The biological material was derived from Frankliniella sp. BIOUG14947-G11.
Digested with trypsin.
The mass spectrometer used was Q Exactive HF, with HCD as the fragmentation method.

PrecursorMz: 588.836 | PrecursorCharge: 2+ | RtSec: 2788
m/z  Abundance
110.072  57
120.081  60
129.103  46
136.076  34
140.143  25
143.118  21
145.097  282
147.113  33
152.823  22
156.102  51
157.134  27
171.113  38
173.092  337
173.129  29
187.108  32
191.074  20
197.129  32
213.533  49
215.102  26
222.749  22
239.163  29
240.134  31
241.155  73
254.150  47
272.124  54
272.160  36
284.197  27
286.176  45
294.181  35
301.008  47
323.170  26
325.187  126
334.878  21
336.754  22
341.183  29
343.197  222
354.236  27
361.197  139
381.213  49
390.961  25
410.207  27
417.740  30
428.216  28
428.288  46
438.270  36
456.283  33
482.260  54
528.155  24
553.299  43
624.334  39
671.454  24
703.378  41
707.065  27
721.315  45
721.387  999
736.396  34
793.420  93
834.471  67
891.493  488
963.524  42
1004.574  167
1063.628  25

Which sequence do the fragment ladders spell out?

The precursor at m/z 588.836, charge 2+, has a neutral mass of 1175.657 Da.

Beginning at water plus a proton (19.018), read the y ions from the C-terminus:
y1 147.113: +128.095 = K
y2 294.181: +147.068 = F
y3 381.213: +87.032 = S
y4 482.260: +101.047 = T
y5 553.299: +71.039 = A
y6 624.334: +71.035 = A
y7 721.387: +97.053 = P
y8 834.471: +113.084 = L/I
y9 891.493: +57.022 = G
y10 1004.574: +113.081 = L/I
Remaining mass between the last y ion and MH+: 172.09 = possibly A + T (order not shown)

b series | from N-terminus | start H+ (1.007):
b2 173.092: +172.085 = possibly A + T (order not shown)
b3 286.176: +113.084 = L/I
b4 343.197: +57.021 = G
b5 456.283: +113.086 = L/I

These singly charged ions give only part of the sequence: <gap 172.085>LGLPAATSFK. Each L may be isoleucine.

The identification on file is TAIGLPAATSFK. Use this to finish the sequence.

- TA: calculated 172.085, observed 172.085
Calculated mass 1175.655 Da; observed 1175.657 Da.

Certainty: secure, 99%
Fragment annotation: 147.113: y1, 294.181: y2, 381.213: y3, 482.260: y4, 553.299: y5, 624.334: y6, 721.387: y7, 361.197: y7++, 834.471: y8, 417.740: y8++, 891.493: y9, 1004.574: y10, 173.092: b2, 286.176: b3, 343.197: b4, 456.283: b5, 129.103: y1-H2O, 703.378: y7-H2O, 325.187: b4-H2O, 438.270: b5-H2O, 145.097: a2, 428.288: a5, 143.118: IG-CO internal, 171.113: IG internal, 240.134: PAA internal, 284.197: IGL internal, 341.183: PAAT internal, 428.216: PAATS internal, 120.081: Imm-F